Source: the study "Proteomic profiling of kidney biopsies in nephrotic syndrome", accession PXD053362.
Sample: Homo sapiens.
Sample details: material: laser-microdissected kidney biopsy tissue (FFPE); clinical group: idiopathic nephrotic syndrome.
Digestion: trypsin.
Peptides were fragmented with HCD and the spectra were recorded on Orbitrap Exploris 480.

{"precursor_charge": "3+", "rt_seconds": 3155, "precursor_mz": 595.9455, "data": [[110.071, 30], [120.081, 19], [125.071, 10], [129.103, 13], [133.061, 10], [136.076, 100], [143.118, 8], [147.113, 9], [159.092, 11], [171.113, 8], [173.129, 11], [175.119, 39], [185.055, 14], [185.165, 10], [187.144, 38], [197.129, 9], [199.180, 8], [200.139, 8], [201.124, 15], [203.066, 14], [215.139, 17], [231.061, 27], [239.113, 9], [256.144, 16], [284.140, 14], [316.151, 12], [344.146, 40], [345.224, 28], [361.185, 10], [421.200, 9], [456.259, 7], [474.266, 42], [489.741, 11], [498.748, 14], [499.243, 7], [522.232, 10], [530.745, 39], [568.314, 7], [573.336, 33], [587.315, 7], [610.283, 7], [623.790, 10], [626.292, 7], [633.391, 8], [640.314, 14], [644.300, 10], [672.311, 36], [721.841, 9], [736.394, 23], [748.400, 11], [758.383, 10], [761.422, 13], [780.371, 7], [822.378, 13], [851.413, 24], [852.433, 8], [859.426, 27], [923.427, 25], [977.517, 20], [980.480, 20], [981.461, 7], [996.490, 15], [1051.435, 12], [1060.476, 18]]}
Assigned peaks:
  175.119 y1 +R
  361.185 y3 +AD
  822.378 y7
  923.427 y8 +T
  1060.476 y9 +H
  530.745 y9(2+)
  623.790 y10(2+) +W
  672.311 y11(2+) +P
  721.841 y12(2+) +V
  231.061 b2 +DD
  344.146 b3 +I
  758.383 y7-64
  859.426 y8-64
  996.490 y9-64
  498.748 y9-64(2+)
  522.232 y9-17(2+)
  640.314 y11-64(2+)
  203.066 a2
  316.151 a3
  421.200 internal-PWH
  110.071 imm. H
  159.092 imm. W
ID: DDIVPWHTSM[Oxidation]QVADR (near certain)
PTMs: oxidation on M10 | Chemical formula: C76H116N22O26S | Theoretical neutral mass: 1784.8152 Da | Mass error: -0.3 ppm | Share of listed intensity explained: 39% | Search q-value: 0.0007 | Protein: Palmitoyl-protein thioesterase ABHD10, mitochondrial (ABHD10, Q9NUJ1) | Observed mass: 1784.815 Da | Order not shown by the fragments: S9-V12, A13-D14